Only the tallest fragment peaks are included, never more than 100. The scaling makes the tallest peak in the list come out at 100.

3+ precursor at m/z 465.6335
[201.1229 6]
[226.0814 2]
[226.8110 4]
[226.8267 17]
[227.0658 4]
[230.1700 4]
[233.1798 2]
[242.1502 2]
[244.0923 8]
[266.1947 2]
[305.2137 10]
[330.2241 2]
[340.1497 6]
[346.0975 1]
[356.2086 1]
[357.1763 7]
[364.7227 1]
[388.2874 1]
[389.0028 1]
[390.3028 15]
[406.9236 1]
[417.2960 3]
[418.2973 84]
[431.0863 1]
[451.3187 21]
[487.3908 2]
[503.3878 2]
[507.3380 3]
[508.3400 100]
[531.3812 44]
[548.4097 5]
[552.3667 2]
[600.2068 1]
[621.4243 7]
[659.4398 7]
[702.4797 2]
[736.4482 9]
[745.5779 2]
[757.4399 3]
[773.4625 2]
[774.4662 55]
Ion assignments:
508.3400 → y2
418.2973 → b1
774.4662 → b4
531.3812 → b2
451.3187 → y1
390.3028 → a1
305.2137 → whole tag
736.4482 → y4
244.0923 → internal QD
621.4243 → y3
357.1763 → internal LQD
659.4398 → b3
757.4399 → b4-NH3
503.3878 → a2
242.1502 → internal LQ
Putative IDs:
  (+304.21)-ILQDLGK(+304.21), very strong, 99%
Modifications: a TMTpro tag on the N-terminus and a TMTpro tag on K7; Elemental formula: C51[13C]14H113N11[15N]4O17; Monoisotopic mass: 1393.8790 Da; Mass error: -0.2 ppm; Intensity explained: 83%; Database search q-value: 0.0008; Organism: Bdellovibrio bacteriovorus; Measured neutral mass: 1393.879 Da

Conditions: The analysed material came from Bdellovibrio bacteriovorus HD100. Conditions of this sample: strain: HD100 and K-12 MG1655; material: cell pellet; genotype: wild type; medium: Ca/HEPES buffer. The proteins had been digested by trypsin. Mass spectrometer used: Orbitrap Fusion Lumos.